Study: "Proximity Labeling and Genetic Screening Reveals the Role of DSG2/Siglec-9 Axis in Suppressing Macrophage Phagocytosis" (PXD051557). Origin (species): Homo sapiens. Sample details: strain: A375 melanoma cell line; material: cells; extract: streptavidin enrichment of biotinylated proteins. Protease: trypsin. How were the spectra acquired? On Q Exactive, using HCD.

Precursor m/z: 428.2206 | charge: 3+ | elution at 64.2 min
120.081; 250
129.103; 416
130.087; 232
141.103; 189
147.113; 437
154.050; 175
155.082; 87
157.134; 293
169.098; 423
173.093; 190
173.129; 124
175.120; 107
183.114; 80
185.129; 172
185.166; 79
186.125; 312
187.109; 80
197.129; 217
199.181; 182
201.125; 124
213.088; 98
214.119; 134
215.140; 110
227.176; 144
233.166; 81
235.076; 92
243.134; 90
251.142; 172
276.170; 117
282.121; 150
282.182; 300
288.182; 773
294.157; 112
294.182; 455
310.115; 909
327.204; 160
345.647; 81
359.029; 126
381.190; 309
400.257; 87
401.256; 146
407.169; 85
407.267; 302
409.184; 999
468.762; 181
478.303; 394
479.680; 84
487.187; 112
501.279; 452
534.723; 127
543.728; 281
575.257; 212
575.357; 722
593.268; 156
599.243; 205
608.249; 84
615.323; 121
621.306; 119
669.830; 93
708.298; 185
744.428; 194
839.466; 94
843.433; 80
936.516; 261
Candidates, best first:
  N[+0.9840]GHVPSDPALFK	98%
Mods: deamidation on N1
Molecular formula: C58H87N15O18
Error: +3.6 ppm
Matched intensity: 62%
Cleavages seen: 8 of 11
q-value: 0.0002
Source protein: Transcription initiation factor TFIID subunit 2 (TAF2, Q6P1X5)
Species: Homo sapiens
Precursor neutral mass: 1281.640 Da
Order not fixed by the main ion series: N1-H3, P5-S6
Assignments:
- 120.081: immonium F
- 129.103: y1-H2O
- 130.087: y1-NH3
- 141.103: int(PA-CO)
- 147.113: y1
- 157.134: int(AL-CO)
- 169.098: int(PA)
- 185.129: int(AL)
- 197.129: int(VP)
- 213.088: int(DP)
- 276.170: y2-H2O
- 282.121: a3
- 282.182: int(PAL)
- 288.182: y5^2
- 294.157: int(GHV)
- 294.182: y2
- 310.115: b3
- 345.647: b7-H2O^2
- 381.190: a4
- 407.267: y3
- 409.184: b4
- 478.303: y4
- 575.257: b6-H2O
- 575.357: y5
- 593.268: b6
- 708.298: b7